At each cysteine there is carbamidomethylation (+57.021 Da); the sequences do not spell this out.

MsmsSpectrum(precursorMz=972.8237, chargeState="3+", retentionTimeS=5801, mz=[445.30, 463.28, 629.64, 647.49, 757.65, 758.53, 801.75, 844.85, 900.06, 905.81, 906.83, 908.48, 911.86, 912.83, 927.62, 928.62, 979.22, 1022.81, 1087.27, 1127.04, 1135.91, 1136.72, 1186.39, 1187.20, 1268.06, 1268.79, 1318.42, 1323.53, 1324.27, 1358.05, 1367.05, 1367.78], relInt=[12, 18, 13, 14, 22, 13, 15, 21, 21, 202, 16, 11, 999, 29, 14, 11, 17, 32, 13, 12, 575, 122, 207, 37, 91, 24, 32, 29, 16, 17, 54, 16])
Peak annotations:
757.65  y21³⁺
844.85  y15²⁺
905.81  y25-H2O³⁺ or y25-NH3³⁺
911.86  y25³⁺
1022.81  y19²⁺
1135.91  y21²⁺
1186.39  y22²⁺
1268.06  y23²⁺
1318.42  y24²⁺
1367.05  y25²⁺
Peptide call: ALPTYTPESPGDATRNLSQQCLNALAK (90%)
Formula: C124H202N36O43S
Calculated mass: 2915.4447 Da
Cleavages seen: 7 of 26
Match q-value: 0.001
Order not shown by the fragments: A1-L2, P7-E8, S9-D12, A13-K27

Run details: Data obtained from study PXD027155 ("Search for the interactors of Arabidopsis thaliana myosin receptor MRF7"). Sampled organism(s): Arabidopsis thaliana. Proteins were digested with trypsin. Fragment spectra were generated by CID and measured on LTQ Orbitrap Velos. Fragment masses are of low resolution, good to about 0.5 m/z.